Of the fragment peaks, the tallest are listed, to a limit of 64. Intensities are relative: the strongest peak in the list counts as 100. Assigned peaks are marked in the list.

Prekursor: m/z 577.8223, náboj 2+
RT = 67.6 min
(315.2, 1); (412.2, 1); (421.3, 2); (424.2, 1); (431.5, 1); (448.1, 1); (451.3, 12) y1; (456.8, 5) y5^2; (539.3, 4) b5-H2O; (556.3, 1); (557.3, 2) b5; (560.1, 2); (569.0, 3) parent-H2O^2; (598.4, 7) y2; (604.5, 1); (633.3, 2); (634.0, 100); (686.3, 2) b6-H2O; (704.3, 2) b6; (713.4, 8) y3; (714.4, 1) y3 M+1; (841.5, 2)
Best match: EIAQDFK(tmtpro) - 0.99
Chemical formula: C46[13C]7H84N10[15N]2O16
Calculated monoisotopic mass: 1153.6304 Da
Error: -0.3 ppm
Intensity explained: 29%
Residues whose order the peaks leave open: E1-I2, A3-Q4

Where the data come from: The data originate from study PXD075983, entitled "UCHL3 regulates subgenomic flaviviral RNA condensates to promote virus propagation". The origin of the sample is Homo sapiens. Sample conditions: strain: HEK293; material: streptavidin pulldown of cell lysate; extract: biotinylated proteins (BASU proximity labelling, streptavidin enrichment); mixed conditions: ZIKV sfRNA-BoxB or control RNA motif, Zika virus or mock infection. The protease here was trypsin. Mass spectrometer Q Exactive HF, fragmentation CID. Low-resolution MS/MS; allow 0.5 m/z on fragment masses.